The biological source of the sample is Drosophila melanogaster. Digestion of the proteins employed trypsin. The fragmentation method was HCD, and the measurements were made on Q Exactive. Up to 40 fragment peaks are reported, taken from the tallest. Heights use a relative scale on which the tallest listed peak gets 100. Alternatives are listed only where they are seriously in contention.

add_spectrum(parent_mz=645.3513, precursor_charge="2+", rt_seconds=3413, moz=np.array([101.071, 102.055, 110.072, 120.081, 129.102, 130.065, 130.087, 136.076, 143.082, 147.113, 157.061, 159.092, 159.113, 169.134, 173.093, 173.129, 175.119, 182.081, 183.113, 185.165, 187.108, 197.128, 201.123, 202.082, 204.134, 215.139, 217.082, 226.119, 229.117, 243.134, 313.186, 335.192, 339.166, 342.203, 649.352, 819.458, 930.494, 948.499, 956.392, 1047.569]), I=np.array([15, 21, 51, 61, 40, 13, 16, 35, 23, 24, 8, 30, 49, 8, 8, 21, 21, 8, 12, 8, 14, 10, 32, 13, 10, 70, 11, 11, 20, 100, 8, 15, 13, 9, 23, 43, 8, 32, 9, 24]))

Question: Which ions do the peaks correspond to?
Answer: imm. E = 102.055, y(1)-H2O = 129.102, y(1)-NH3 = 130.087, y(1) = 147.113, a(2) = 215.139, b(2) = 243.134, y(3) = 335.192, b(3) = 342.203, y(6) = 649.352, y(8) = 819.458, y(9)-H2O = 930.494, y(9) = 948.499, y(10) = 1047.569

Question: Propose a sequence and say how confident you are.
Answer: LEVEGLSNLSTK
Reliability: near certain